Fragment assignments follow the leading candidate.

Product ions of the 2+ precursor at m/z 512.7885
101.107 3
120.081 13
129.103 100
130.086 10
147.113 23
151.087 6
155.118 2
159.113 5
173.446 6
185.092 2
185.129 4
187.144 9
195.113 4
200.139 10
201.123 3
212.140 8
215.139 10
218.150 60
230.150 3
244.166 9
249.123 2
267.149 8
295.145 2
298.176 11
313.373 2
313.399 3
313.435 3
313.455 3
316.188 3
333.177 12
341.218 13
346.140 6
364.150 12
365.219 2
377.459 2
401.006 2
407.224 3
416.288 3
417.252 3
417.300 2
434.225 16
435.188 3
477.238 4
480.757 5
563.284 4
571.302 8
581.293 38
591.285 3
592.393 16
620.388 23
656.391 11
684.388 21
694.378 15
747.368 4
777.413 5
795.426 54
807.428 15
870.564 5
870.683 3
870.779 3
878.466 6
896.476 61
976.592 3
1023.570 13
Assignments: 147.113 = y1 +K | 218.150 = y2 +A | 333.177 = y3 +D | 434.225 = y4 +T | 581.293 = y5 +F | 694.378 = y6 +I | 795.426 = y7 +T | 896.476 = y8 +T | 230.150 = b2 +KT | 807.428 = b7 | 878.466 = b8 +A | 129.103 = y1-H2O | 130.086 = y1-NH3 | 200.139 = y2-H2O | 201.123 = y2-NH3 | 563.284 = y5-H2O | 777.413 = y7-H2O | 212.140 = b2-H2O | 101.107 = a1 | 187.144 = int. TI-CO | 215.139 = int. TI | 249.123 = int. FT | 298.176 = int. TTI-H2O | 316.188 = int. TTI | 346.140 = int. FTD-H2O | 364.150 = int. FTD | 435.188 = int. FTDA | 477.238 = int. IFTD | 120.081 = immonium F
Putative IDs:
- KTTIFTDAK	firm, 99%
Calculated monoisotopic mass: 1023.5601 Da
Error: +2.3 ppm
Bond coverage: 8 of 8
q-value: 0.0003
Protein: Elongin-B (ELOB, Q15370)
Protein positions: 11-19
Precursor neutral mass: 1023.562 Da
Residues whose order the peaks leave open: none

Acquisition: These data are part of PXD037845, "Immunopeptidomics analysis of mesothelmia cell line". The biological source of the sample is Homo sapiens. Cryomilled cells lysed in IGEPAL buffer; HLA-I complexes captured with W6/32 antibody, eluted with 10% acetic acid, RP-HPLC fractionated into 48 fractions concatenated to 10; nanoLC C18 Orbitrap Fusion DDA, HCD, no enzyme. The experiment did not involve protease digestion of the sample. Run on Orbitrap Fusion.